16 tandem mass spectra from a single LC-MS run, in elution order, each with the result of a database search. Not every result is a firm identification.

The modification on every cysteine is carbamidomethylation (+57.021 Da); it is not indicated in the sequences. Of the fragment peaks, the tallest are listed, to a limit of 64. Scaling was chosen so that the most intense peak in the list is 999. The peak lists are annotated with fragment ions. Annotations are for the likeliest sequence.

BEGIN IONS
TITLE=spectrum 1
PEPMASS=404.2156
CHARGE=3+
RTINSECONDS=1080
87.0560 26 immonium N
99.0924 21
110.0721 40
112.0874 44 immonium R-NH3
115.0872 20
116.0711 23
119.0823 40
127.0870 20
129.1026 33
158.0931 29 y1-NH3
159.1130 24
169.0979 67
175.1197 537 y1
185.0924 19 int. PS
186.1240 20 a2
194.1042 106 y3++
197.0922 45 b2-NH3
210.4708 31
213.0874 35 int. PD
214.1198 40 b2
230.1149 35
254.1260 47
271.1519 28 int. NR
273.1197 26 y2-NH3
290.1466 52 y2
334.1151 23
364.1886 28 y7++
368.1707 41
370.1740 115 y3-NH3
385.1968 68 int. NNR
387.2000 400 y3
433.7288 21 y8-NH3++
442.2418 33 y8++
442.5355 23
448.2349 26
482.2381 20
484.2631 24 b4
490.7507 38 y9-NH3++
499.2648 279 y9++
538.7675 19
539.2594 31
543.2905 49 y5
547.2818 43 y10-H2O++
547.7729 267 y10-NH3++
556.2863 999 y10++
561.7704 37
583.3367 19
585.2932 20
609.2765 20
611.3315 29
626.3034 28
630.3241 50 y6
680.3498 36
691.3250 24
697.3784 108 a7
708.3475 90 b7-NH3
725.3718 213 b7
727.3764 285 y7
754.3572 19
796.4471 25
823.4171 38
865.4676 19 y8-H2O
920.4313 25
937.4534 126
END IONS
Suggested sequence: VNNRPSGVPDR (more likely than not)
Neutral mass: 1209.625 Da

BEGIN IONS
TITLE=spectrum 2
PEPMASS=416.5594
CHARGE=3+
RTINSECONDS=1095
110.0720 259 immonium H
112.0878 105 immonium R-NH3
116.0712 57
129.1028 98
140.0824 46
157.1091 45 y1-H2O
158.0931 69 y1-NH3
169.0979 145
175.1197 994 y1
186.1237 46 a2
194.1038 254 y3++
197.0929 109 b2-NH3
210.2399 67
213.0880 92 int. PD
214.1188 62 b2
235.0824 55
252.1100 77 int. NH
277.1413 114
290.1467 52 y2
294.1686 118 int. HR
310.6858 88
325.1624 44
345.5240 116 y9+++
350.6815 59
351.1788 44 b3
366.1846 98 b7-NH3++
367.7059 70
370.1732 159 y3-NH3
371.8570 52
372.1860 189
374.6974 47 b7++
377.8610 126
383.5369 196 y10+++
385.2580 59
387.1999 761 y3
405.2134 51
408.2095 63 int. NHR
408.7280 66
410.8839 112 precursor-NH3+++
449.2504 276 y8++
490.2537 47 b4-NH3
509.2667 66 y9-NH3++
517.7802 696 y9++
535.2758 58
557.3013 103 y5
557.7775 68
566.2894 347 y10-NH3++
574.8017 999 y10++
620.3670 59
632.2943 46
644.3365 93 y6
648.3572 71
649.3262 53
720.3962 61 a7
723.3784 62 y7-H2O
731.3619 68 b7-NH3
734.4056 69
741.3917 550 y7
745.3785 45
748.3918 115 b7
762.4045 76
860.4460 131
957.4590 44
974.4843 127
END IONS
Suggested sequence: VNHRPSGIPDR (more likely than not)
Neutral mass: 1246.656 Da

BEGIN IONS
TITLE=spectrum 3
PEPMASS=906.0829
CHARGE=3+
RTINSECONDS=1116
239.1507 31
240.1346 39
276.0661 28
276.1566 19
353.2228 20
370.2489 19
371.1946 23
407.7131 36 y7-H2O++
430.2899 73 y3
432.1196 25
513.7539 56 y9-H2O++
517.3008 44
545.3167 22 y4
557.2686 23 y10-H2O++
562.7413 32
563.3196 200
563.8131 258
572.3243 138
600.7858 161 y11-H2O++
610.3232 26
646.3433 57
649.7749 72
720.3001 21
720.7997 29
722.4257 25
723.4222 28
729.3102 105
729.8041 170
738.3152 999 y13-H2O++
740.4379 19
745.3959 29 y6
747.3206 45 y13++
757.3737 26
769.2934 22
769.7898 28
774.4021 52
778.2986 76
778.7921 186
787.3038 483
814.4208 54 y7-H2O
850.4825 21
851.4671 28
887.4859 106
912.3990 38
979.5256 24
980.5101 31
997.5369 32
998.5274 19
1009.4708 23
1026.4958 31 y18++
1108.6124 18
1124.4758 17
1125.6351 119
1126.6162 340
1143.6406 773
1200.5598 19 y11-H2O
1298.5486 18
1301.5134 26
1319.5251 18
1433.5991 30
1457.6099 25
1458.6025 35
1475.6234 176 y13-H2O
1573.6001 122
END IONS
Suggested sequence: Q[Deamidated]DGQFSVLFAKCDSSPDSAEDVRR via the M+1 peak (less likely); else QDGQ[Deamidated]FSVLFAKCDSSPDSAEDVRR via the M+1 peak (less likely); else QDGQFSVLFAKCDSSPDSAEDVRR via the M+2 peak (less likely)
A deamidated peptide is hard to tell from a heavier isotope of the unmodified one.
Neutral mass: 2715.227 Da (M+1 peak)

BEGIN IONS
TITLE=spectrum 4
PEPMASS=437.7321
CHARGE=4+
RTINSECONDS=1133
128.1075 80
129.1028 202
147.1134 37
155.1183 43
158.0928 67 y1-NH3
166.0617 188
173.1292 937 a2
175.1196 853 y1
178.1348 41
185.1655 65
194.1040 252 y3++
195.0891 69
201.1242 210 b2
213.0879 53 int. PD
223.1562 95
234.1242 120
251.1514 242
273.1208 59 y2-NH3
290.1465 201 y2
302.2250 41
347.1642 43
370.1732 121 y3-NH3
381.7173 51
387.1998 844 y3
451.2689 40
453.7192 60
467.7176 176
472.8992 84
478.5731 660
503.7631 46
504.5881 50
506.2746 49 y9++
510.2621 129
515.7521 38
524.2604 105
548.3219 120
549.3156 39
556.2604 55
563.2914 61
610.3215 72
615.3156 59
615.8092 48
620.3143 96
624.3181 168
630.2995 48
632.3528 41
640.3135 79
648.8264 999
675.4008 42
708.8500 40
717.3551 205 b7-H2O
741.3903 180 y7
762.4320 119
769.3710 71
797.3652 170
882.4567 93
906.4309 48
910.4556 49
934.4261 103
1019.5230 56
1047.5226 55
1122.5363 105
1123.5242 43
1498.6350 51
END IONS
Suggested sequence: TVIYGNSNRPSGIPDR via the M+2 peak (highly likely)
Neutral mass: 1746.899 Da (M+2 peak)

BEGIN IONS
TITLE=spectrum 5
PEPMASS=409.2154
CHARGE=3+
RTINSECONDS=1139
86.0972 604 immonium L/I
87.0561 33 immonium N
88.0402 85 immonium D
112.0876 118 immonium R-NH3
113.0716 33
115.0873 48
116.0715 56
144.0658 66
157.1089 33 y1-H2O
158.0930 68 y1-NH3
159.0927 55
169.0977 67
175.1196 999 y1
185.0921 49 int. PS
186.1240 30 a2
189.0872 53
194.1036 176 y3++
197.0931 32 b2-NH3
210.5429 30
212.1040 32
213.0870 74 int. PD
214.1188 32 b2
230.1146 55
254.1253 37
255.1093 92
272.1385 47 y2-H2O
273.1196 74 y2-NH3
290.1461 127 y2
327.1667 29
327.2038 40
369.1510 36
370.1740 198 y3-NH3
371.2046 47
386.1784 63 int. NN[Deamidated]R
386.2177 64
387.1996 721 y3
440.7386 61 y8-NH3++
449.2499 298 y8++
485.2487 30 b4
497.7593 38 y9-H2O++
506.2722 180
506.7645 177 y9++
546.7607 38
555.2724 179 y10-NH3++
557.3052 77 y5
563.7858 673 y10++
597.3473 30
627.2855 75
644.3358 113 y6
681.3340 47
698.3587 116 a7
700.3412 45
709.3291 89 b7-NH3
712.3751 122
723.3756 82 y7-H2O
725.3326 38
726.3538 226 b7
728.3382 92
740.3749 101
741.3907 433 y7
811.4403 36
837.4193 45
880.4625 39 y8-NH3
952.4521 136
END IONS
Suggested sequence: VNN[Deamidated]RPSGIPDR (highly likely)
Error: +2.7 ppm | Neutral mass: 1224.624 Da

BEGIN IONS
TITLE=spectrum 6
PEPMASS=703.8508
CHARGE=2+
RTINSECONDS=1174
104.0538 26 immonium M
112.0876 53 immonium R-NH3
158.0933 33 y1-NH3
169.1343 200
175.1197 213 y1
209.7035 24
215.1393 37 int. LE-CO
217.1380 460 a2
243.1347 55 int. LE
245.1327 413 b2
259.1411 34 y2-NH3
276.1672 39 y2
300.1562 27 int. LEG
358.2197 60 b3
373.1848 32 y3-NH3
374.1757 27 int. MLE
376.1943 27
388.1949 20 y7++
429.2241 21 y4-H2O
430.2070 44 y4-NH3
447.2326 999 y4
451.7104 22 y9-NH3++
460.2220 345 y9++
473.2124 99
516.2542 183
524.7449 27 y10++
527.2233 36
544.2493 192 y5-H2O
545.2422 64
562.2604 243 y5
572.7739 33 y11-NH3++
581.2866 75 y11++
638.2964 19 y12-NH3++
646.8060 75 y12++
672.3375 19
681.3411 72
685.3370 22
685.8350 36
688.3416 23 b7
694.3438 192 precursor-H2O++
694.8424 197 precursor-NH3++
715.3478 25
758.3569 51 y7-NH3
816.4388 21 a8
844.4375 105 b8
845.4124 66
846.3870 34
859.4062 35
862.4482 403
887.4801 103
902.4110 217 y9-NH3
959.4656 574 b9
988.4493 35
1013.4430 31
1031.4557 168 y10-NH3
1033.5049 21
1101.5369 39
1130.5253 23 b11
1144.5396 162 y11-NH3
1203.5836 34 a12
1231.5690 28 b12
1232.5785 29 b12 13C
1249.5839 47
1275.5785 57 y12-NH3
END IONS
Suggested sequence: IMLEGSGRDGNTR via the M+1 peak (almost certain)
Neutral mass: 1405.687 Da (M+1 peak)

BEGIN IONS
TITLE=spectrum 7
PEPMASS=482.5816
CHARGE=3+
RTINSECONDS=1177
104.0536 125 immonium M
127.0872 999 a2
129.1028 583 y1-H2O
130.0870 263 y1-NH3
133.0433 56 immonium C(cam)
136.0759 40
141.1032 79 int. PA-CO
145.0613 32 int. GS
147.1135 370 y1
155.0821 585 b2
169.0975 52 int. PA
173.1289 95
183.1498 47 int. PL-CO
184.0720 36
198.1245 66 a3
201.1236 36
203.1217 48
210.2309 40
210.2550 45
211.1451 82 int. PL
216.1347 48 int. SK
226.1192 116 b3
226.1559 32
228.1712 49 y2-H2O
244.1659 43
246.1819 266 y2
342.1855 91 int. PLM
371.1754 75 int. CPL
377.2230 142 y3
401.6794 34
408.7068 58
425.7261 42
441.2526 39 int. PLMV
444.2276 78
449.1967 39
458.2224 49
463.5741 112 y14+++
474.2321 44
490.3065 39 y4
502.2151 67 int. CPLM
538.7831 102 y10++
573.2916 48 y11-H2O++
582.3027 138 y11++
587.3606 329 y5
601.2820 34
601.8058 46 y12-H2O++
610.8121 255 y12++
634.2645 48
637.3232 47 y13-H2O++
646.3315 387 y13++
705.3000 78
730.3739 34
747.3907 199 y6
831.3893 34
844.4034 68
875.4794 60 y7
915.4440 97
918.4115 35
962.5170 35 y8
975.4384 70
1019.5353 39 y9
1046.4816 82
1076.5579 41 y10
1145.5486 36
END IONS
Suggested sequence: GPAGSGGSKCPLMVK (almost certain)
Error: +4.4 ppm | Neutral mass: 1444.723 Da

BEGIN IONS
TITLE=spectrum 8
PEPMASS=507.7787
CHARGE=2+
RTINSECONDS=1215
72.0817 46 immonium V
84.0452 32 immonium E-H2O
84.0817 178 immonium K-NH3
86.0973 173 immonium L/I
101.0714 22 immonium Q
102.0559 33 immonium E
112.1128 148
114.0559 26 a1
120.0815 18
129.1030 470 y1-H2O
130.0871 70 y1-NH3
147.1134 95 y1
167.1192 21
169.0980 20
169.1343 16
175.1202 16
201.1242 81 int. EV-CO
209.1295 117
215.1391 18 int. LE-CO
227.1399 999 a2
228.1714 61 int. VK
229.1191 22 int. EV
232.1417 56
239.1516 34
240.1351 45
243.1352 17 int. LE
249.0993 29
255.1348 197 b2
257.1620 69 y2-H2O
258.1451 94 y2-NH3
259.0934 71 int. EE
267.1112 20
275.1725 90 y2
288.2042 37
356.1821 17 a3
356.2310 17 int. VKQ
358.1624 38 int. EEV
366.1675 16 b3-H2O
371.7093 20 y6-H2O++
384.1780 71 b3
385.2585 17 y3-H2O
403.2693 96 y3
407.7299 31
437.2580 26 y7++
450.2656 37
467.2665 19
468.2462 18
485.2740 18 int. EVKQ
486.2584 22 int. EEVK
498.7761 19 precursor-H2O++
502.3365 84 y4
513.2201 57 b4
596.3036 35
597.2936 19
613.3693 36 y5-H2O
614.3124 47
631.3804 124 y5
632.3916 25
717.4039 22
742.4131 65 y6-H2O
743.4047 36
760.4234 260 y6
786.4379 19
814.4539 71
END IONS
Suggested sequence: [Delta:H(2)C(2)]-DLEEVKQK (highly likely)
Error: +3.5 ppm | Neutral mass: 1013.543 Da

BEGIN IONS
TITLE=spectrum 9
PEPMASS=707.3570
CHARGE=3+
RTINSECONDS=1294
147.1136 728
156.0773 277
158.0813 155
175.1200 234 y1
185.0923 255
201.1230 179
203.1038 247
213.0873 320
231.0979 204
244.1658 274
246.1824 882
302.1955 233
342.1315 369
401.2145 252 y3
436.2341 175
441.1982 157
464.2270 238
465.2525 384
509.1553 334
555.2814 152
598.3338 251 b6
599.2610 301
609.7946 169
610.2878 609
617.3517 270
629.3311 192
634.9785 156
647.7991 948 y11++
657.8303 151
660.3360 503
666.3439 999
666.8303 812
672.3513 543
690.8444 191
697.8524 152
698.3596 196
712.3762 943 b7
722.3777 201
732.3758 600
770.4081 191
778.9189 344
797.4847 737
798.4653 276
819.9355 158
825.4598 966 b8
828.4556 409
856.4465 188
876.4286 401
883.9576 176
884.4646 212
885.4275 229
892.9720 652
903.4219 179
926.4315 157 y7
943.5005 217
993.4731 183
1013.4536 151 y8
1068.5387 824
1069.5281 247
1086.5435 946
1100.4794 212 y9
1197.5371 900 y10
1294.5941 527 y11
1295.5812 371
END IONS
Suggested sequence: SRGPTVNLPPSSEHCVPER via the M+1 peak (almost certain)
Neutral mass: 2119.049 Da (M+1 peak)

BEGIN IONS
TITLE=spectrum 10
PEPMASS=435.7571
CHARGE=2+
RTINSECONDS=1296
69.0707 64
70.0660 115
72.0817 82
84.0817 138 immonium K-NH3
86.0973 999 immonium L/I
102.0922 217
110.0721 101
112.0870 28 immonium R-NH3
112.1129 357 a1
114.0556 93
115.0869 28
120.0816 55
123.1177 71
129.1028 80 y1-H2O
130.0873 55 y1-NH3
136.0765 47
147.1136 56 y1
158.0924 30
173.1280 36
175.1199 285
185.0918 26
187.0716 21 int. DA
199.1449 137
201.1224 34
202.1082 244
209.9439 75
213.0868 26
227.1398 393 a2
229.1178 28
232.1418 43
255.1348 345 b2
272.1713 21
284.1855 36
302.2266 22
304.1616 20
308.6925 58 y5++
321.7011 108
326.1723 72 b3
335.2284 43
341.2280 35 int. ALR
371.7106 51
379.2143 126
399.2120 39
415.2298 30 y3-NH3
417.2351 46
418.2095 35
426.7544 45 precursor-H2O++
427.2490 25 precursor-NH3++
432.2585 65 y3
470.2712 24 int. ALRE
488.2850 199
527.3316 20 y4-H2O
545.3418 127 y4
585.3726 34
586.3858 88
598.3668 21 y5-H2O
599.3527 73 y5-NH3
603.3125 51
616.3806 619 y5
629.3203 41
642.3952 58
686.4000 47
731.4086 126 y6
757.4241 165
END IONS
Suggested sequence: [Delta:H(2)C(2)]-IDALREK (about even)
Neutral mass: 869.500 Da

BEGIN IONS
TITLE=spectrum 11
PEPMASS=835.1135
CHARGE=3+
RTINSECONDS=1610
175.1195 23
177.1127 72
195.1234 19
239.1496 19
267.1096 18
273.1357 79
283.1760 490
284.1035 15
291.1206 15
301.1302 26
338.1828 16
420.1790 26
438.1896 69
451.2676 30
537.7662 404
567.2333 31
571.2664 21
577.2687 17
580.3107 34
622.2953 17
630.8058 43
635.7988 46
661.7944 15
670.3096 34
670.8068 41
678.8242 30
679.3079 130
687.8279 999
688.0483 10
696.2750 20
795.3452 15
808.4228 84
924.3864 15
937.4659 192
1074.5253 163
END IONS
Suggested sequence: no reliable match
Neutral mass: 2502.319 Da

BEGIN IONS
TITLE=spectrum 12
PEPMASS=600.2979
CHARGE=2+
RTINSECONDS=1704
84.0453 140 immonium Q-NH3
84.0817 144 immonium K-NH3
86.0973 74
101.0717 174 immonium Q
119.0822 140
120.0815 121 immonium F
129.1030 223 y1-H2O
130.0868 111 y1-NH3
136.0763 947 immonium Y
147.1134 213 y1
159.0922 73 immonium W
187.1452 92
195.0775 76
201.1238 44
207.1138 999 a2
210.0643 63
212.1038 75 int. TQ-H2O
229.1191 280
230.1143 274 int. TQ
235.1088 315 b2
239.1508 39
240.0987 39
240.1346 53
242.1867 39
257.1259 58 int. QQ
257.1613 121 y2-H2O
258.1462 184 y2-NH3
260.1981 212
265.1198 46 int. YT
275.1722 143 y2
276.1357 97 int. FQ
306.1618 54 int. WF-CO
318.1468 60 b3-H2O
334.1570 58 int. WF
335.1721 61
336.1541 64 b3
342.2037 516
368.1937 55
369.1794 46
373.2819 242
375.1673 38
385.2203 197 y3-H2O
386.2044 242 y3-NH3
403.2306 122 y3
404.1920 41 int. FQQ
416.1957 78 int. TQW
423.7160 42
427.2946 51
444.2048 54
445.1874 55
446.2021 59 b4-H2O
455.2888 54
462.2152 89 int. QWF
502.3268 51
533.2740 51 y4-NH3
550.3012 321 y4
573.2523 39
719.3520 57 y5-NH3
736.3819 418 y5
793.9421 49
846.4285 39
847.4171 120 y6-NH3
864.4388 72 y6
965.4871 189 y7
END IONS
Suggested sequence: AYTQWFQQK (more likely than not)
Neutral mass: 1198.581 Da

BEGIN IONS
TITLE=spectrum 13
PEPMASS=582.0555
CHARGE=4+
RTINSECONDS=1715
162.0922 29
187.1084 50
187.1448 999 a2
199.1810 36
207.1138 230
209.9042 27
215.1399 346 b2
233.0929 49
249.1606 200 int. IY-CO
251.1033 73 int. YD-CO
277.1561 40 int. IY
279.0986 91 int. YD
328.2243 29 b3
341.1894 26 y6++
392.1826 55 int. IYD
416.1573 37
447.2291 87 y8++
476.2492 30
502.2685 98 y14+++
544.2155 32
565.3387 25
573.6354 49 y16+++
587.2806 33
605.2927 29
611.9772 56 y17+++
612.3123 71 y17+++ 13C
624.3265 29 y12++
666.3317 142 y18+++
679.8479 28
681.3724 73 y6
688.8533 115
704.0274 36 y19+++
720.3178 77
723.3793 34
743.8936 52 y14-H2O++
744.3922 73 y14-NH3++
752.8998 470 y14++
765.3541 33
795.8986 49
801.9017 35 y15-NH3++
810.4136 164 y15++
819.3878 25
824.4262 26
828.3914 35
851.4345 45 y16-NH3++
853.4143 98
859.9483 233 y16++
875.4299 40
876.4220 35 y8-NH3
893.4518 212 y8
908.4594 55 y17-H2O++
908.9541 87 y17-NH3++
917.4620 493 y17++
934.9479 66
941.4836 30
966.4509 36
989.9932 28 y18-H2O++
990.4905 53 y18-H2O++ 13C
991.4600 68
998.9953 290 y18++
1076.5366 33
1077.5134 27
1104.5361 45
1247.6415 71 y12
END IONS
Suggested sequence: TLIYDVN[Deamidated]TRPSGIPDRFSGSK via the M+1 peak (more likely than not)
Neutral mass: 2324.193 Da (M+1 peak)

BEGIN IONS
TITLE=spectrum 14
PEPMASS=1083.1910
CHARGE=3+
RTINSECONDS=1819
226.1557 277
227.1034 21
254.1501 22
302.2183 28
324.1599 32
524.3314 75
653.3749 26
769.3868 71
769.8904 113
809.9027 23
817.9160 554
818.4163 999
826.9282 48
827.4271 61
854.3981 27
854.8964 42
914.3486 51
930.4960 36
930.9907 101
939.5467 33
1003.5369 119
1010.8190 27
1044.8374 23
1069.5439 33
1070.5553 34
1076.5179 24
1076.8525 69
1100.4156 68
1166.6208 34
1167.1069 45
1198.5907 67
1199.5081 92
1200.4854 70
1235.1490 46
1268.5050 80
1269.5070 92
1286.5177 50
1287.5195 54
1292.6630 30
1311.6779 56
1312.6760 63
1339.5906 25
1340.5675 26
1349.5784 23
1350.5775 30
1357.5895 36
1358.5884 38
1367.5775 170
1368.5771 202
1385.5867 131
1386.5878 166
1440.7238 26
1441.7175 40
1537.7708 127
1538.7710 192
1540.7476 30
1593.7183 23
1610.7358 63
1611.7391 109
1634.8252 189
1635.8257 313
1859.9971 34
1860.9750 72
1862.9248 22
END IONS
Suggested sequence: no peptide assigned
Neutral mass: 3246.551 Da

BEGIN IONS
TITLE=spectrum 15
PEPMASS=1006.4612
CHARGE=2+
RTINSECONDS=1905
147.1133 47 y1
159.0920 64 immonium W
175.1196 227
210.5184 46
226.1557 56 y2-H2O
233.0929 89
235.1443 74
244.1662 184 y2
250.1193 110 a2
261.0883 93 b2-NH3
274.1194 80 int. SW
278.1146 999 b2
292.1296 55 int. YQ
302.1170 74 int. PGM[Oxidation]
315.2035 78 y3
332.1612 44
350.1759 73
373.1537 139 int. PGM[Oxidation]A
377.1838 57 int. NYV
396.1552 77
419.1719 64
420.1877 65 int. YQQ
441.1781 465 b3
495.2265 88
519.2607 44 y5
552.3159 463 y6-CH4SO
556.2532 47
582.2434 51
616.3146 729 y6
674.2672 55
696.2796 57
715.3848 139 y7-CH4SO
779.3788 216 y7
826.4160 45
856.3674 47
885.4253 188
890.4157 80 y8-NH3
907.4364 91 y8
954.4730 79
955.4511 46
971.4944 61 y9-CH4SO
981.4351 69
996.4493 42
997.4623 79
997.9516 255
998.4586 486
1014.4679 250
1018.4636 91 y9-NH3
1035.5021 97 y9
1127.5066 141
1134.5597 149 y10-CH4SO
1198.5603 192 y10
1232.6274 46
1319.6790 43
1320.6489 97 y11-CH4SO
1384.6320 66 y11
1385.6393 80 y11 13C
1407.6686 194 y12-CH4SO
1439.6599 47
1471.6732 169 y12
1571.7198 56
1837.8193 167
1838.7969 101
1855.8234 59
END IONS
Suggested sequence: YNYVSWYQQYPGM[Oxidation]APK via the M+1 peak (more likely than not); else YNYVSWYQQYP[Oxidation]GMAPK via the M+1 peak (less likely)
The doubt is over which residue is modified.
Neutral mass: 2010.908 Da (M+1 peak)

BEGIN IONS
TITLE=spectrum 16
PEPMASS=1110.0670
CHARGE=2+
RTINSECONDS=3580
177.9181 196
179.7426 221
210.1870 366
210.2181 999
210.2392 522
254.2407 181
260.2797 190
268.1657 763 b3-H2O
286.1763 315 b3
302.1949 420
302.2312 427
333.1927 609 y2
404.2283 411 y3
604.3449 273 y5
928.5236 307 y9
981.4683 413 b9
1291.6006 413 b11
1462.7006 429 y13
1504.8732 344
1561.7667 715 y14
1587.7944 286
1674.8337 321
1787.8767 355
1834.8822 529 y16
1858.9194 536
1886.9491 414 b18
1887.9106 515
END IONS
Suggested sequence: ATLVCLVSDFYPGAVTVAWK with a sodium ion in place of a proton (+21.982 Da) (unlocalised) (highly likely)
Neutral mass: 2218.119 Da

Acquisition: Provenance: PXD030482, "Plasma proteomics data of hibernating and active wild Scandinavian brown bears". The sample is from Ursus arctos arctos. Conditions of this sample: material: blood plasma (EDTA); extract: 50K MWCO filter permeate. For digestion, trypsin was used. Spectra from Q Exactive HF, fragmentation method HCD.